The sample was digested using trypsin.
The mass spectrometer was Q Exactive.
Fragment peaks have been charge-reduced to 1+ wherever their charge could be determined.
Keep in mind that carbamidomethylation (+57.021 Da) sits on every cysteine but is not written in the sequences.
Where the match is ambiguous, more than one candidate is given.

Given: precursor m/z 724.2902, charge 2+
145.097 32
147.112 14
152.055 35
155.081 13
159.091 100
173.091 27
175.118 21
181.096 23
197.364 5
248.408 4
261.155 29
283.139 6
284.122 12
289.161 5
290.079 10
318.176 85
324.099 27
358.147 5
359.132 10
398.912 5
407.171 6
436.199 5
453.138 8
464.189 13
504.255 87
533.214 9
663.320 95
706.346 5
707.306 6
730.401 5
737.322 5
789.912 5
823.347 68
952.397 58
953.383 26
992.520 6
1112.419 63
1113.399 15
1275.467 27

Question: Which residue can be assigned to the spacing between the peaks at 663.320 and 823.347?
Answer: Subtraction gives 160.027, which matches the residue mass of cysteine (C) with carbamidomethylation (160.031).

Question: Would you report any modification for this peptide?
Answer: No, nothing to report.

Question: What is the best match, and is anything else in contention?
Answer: {"TAYCECPNYNR": "confident"}

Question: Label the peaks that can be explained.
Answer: 145.097 a2+ | 155.081 b2-H2O+ | 173.091 b2+ | 175.118 y1+ | 289.161 y2+ | 290.079 internal-CE | 324.099 internal-YC | 453.138 internal-YCE | 663.320 y5+ | 823.347 y6+ | 952.397 y7+ | 1112.419 y8+ | 1275.467 y9+